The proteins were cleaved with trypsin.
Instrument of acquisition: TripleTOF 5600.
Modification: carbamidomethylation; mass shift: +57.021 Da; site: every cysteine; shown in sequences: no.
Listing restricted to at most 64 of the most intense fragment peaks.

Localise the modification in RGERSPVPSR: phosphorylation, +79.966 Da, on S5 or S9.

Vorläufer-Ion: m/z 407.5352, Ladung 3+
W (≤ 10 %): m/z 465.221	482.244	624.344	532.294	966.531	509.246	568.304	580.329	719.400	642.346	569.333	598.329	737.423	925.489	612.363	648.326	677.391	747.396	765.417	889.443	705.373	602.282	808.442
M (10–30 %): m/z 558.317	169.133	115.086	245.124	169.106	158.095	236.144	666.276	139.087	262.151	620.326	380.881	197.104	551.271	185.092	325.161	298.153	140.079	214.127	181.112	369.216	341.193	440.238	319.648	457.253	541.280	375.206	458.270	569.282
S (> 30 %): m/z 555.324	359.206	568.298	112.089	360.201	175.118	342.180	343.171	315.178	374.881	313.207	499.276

The answer is S5, corresponding to RGERS[+79.9663]PVPSR. S5 fits y_3 at 359.206, y_5 at 555.324 and b_5 at 666.276; the alternative, S9, fails to.

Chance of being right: 0.99
Assignments:
| m/z | ion |
|---|---|
| 555.32 | y_5 |
| 359.21 | y_3 |
| 568.30 | b_5-H3PO4 |
| 175.12 | y_1 |
| 342.18 | y_3-NH3 |
| 343.17 | b_3 |
| 315.18 | a_3 |
| 374.88 | precursor-H3PO4^3+ |
| 499.28 | b_4 |
| 245.12 | y_2-NH3 |
| 158.10 | y_1-NH3 |
| 666.28 | b_5 |
| 262.15 | y_2 |
| 197.10 | b_2-NH3 |
| 185.09 | PS internal |
| 325.16 | b_3-H2O |
| 214.13 | b_2 |
| 341.19 | y_3-H2O |
| 458.27 | y_4 |
| 482.24 | b_4-NH3 |
| 624.34 | y_6-H3PO4 |